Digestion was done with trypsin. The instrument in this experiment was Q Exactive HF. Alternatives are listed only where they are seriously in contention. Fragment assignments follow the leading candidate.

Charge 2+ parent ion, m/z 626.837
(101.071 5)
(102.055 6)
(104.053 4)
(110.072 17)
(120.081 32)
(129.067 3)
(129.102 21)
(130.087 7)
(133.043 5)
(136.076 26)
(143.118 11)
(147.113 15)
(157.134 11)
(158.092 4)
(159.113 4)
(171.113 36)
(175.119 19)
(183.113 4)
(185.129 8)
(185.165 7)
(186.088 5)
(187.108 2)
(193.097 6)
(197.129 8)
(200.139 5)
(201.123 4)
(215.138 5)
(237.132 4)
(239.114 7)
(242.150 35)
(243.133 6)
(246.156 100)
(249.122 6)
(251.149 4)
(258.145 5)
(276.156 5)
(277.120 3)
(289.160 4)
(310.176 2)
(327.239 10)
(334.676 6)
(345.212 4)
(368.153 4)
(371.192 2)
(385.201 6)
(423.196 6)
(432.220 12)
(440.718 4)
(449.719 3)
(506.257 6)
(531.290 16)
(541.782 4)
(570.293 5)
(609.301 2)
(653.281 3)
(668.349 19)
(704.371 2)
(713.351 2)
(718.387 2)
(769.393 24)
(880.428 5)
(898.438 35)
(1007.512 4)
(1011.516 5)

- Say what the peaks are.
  [(175.119, "y1 +R"), (246.156, "y2 +A"), (432.220, "y4 +AD"), (531.290, "y5 +V"), (668.349, "y6 +H"), (334.676, "y6^2"), (769.393, "y7 +T"), (385.201, "y7^2"), (898.438, "y8 +E"), (449.719, "y8^2"), (1011.516, "y9 +I"), (541.782, "y10^2 +A"), (570.293, "y11^2 +G"), (171.113, "b2 +LG"), (242.150, "b3 +A"), (1007.512, "b10"), (158.092, "y1-NH3"), (880.428, "y8-H2O"), (440.718, "y8-H2O^2"), (704.371, "b7-H2O"), (143.118, "a2"), (101.071, "internal-GA-CO"), (129.067, "internal-GA"), (157.134, "internal-AI-CO"), (185.129, "internal-AI"), (215.138, "internal-IE-CO"), (237.132, "internal-HV"), (239.114, "internal-TH"), (243.133, "internal-IE"), (368.153, "internal-ETH"), (371.192, "internal-GAIE"), (423.196, "internal-HVAD"), (102.055, "immonium E"), (110.072, "immonium H")]

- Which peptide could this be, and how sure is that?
  LGAIETHVADAR, secure

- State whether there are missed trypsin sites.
  Zero missed sites.

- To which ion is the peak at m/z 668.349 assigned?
  The peak at m/z 668.349 is the ion y6, which here means the last 6 residues (HVADAR), charge 1+.

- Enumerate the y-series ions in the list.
  y1, y2, y4, y5, y6, y7, y8, y9, y10 and y11.

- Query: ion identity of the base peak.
  The peak at m/z 246.156 is y2: the last 2 residues (AR), charge 1+.